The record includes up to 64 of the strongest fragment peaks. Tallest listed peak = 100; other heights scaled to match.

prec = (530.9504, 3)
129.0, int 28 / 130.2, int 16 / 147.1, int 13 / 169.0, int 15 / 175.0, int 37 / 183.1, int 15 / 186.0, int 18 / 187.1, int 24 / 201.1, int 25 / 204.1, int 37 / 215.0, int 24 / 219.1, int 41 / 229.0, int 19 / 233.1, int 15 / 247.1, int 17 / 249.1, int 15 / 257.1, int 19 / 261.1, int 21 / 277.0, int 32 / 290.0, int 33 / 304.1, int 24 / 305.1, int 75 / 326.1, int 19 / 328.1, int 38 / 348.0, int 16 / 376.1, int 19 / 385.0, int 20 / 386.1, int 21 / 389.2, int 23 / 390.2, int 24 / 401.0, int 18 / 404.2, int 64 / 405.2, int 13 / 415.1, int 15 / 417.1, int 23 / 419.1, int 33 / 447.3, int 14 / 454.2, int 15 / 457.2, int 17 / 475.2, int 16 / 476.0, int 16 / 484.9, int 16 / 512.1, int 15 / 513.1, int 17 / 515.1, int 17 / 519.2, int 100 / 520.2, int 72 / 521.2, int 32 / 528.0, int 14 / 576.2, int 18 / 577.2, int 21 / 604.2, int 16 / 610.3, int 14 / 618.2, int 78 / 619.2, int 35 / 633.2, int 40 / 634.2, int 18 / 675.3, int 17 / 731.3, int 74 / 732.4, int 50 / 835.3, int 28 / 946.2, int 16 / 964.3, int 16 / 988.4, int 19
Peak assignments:
147.1  y1 +K
204.1  y2 +G
305.1  y3 +T
404.2  y4 +V
519.2  y5 +D
618.2  y6 +V
731.3  y7 +L
215.0  b2 +VD
328.1  b3 +L
475.2  b4 +F
604.2  b5 +E
675.3  b6 +A
129.0  y1-H2O
186.0  y2-H2O
386.1  y4-H2O
457.2  b4-H2O
187.1  a2 or y2-NH3
405.2  y4 13C
619.2  y6 13C
Proposed peptide: VDLFEAGQLVDVTGK (99%)
Modified residues: none | Chemical formula: C71H115N17O24 | Intensity explained: 41% | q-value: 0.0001 | Protein match: Large ribosomal subunit protein uL3 (rplC, Q110A7) | Protein positions: 114-128 | Taxon: Trichodesmium erythraeum | Residues whose order the peaks leave open: V1-D2, G7-Q8

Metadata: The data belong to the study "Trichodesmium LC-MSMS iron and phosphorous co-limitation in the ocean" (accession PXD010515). Species: Trichodesmium erythraeum IMS101. The proteins underwent trypsin digestion. Instrument of acquisition: Orbitrap Fusion. Expect fragment mass errors of up to 0.5 m/z.